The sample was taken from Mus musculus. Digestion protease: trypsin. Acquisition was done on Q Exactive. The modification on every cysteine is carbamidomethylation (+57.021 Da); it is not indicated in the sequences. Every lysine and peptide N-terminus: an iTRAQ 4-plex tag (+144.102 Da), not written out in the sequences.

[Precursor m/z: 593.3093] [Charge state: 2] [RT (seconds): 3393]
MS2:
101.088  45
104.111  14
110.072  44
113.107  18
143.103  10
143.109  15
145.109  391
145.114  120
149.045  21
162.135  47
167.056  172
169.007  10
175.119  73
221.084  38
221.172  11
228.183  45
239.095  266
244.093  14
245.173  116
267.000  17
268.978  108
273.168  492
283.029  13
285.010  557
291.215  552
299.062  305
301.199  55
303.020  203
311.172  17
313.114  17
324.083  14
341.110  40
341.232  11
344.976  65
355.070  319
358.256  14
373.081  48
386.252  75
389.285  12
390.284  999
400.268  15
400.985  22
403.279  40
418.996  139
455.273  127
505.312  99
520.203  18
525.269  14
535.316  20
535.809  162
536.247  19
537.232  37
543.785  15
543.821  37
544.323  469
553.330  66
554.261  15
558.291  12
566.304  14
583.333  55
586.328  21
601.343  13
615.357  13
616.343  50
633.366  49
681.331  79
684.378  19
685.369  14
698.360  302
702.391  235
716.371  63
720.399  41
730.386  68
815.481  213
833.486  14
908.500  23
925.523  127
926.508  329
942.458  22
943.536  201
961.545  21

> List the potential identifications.
QIS(+79.97)QDVK
Assignment confidence: 99%

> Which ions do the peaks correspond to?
[(291.215, "y1"), (390.284, "y2"), (505.312, "y3"), (633.366, "y4"), (273.168, "b1"), (386.252, "b2"), (615.357, "y4-H2O"), (616.343, "y4-NH3"), (702.391, "y5-H3PO4"), (815.481, "y6-H3PO4"), (455.273, "b3-H3PO4"), (583.333, "b4-H3PO4"), (698.360, "b5-H3PO4"), (245.173, "a1"), (358.256, "a2"), (544.323, "parent-H3PO4(2+)"), (244.093, "internal QD"), (145.109, "intact tag")]

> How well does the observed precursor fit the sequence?
The theoretical value, m/z 593.3096, yields a relative error of -0.5 ppm.